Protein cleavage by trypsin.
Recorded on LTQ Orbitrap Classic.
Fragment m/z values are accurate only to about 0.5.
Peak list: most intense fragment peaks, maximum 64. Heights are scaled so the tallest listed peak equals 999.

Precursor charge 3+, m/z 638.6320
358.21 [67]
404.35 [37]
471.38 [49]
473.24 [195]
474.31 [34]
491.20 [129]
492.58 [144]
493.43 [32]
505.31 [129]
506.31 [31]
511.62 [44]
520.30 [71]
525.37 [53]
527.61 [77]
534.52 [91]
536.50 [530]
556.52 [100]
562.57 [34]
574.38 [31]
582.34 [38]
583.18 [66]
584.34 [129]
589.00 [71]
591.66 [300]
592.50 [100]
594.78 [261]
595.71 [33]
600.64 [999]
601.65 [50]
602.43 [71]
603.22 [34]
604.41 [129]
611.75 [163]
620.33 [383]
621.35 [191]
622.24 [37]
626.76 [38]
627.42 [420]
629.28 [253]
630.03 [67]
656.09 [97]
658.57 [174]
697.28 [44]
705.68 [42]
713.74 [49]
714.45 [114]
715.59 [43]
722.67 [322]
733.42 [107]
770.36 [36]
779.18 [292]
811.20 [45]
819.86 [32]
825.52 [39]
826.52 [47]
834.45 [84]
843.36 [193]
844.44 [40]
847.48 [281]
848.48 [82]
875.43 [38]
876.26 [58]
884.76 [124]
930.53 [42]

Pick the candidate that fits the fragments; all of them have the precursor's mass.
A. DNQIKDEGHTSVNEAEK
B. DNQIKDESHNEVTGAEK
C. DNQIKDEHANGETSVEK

B, DNQIKDESHNEVTGAEK. b and y ions with a match: 11 for A, 22 for B and 15 for C.

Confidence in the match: confident, 99%
Assignments: 358.21 b3, 404.35 y4, 471.38 b4, 505.31 y5, 506.31 y5 13C, 534.52 b9++, 536.50 y10++, 600.64 y16+++ or y11++, 604.41 y6, 656.09 b11++, 658.57 y12++, 714.45 b6, 715.59 b6 13C, 722.67 y13++, 733.42 y7, 779.18 y14++, 843.36 b7 or y15++, 847.48 y8, 848.48 y8 13C, 884.76 b16++, 930.53 b8